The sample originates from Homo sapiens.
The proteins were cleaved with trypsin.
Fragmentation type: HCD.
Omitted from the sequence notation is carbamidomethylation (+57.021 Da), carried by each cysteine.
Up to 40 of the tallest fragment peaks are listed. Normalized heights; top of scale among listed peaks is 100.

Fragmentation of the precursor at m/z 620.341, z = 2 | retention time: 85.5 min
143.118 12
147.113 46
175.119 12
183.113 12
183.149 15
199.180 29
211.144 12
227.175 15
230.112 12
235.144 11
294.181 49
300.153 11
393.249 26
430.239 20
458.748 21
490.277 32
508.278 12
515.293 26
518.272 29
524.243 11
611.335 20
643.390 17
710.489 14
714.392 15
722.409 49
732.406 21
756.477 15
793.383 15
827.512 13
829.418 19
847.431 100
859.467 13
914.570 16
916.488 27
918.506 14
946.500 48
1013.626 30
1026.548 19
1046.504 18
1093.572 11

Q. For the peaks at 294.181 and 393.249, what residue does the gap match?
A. The observed gap, 99.068, agrees with the residue mass of valine (V), 99.068.

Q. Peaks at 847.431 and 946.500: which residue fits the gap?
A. The observed gap, 99.069, agrees with the residue mass of valine (V), 99.068.

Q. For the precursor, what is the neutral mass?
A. The value is 1238.667 Da, the product of (m/z − 1.00728) and 2.

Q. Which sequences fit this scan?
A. {"(-17.03)-QVLGHTLDVFK": "99%"}

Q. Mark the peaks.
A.
147.11  y1
183.11  a2
294.18  y2
393.25  y3
430.24  y7(2+)
458.75  y8(2+)
490.28  a5
508.28  y4
515.29  y9(2+)
518.27  b5
611.34  parent-H2O(2+)
714.39  b7-H2O
722.41  y6
732.41  b7
829.42  b8-H2O
847.43  b8
859.47  y7
916.49  y8
918.51  a9
946.50  b9
1093.57  b10

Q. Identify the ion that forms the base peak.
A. m/z: 847.431 | Ion: b8 | Description: the first 8 residues (QVLGHTLD), charge 1+